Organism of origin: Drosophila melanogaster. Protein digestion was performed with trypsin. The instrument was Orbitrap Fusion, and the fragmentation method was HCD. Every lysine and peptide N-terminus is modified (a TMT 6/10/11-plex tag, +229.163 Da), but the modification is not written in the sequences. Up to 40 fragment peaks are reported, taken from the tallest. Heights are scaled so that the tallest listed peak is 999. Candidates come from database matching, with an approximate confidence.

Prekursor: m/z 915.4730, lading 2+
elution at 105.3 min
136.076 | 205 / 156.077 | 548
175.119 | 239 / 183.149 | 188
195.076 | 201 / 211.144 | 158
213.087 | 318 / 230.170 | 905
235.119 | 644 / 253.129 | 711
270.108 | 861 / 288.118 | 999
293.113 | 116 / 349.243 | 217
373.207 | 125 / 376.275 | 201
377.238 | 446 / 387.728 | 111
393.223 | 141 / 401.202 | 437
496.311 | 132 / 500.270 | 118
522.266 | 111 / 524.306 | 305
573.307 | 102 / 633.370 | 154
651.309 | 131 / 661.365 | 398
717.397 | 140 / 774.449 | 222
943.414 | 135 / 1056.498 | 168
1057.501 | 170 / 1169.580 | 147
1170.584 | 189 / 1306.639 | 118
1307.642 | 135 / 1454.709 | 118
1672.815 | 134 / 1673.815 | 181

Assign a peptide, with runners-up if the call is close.
  FFHLIYEEEFAR	secure

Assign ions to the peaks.
136.076 = imm(Y), 175.119 = y(1), 230.170 = intact tag, 349.243 = a(1), 377.238 = b(1), 393.223 = y(3), 496.311 = a(2), 522.266 = y(4), 524.306 = b(2), 633.370 = a(3), 651.309 = y(5), 661.365 = b(3), 774.449 = b(4), 943.414 = y(7), 1056.498 = y(8), 1057.501 = y(8) 13C, 1169.580 = y(9), 1170.584 = y(9) 13C, 1306.639 = y(10), 1307.642 = y(10) 13C

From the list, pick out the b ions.
b1, b2, b3 and b4.

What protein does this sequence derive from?
Eukaryotic translation initiation factor 3 subunit I (eIF3i, O02195), residues 271 to 282.